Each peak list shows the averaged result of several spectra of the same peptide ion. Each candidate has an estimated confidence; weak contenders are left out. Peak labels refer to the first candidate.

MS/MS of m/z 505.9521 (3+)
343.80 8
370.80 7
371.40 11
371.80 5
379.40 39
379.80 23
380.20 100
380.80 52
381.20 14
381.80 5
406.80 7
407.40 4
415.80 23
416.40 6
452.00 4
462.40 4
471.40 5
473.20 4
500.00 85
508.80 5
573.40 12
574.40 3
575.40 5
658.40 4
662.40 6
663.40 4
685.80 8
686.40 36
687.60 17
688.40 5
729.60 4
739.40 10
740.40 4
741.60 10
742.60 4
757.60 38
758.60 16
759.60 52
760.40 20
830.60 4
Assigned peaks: y5 = 575.40 | y6 = 662.40 | y7 = 759.60 | y7²⁺ = 380.20 | y8 = 830.60 | y8²⁺ = 415.80 | b6 = 573.40 | b7 = 686.40 | b7²⁺ = 343.80 | b8 = 757.60 | b8²⁺ = 379.40 | b10²⁺ = 471.40 | y7-H2O²⁺ = 371.40 | b8-H2O = 739.40 | prec-H2O³⁺ = 500.00 | b6+i = 574.40 | b7+i = 687.60 | b8-H2O+i = 740.40 | b8+i = 758.60 | y7+i = 760.40
Proposed peptides:
#1 SPFAVAIAPSLDLSK - 90%
Mods: none; Elemental formula: C70H114N16O21; Explained intensity: 74%; Bonds covered: 5 of 14; Residues the ladder does not order: S1-A6, L11-K15

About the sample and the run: Species: Danio rerio. Fragmentation method: CID. Fragments were measured at unit resolution, so match them within 0.5 m/z.